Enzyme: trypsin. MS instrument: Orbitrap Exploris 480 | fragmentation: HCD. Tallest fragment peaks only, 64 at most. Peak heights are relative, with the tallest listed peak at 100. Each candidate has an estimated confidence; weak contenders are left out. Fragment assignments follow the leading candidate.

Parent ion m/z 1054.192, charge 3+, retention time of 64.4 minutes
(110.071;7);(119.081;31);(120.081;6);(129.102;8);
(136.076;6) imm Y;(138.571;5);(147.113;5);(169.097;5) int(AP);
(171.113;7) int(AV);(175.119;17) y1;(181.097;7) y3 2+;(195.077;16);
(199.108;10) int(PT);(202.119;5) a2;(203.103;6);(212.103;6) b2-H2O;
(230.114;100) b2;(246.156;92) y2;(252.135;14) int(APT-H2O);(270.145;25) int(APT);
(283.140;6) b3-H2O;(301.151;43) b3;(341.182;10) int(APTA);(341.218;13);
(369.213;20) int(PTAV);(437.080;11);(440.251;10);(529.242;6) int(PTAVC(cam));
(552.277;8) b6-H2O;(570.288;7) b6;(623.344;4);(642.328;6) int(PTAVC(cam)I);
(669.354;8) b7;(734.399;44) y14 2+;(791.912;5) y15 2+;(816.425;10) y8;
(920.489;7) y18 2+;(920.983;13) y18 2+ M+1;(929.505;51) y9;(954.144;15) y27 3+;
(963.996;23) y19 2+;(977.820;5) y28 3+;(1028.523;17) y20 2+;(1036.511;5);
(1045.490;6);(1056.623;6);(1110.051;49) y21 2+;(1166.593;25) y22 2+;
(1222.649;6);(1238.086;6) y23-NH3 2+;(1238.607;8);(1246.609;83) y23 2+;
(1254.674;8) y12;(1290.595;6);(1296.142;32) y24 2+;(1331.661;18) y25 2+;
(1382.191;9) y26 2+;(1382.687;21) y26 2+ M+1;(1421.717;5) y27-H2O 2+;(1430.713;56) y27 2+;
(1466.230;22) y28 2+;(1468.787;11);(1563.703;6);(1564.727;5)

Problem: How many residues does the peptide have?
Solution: 30 residues long.

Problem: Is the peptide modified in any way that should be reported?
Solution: Yes, record carbamidomethylation on C8.

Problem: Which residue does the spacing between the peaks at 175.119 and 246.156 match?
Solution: That is a gap of 71.037, so it matches alanine (A) (residue mass 71.037).

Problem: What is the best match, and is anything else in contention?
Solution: TQAPTAVC(cam)IYESGSIDGRPIDLPTSVADAR - very strong, 99%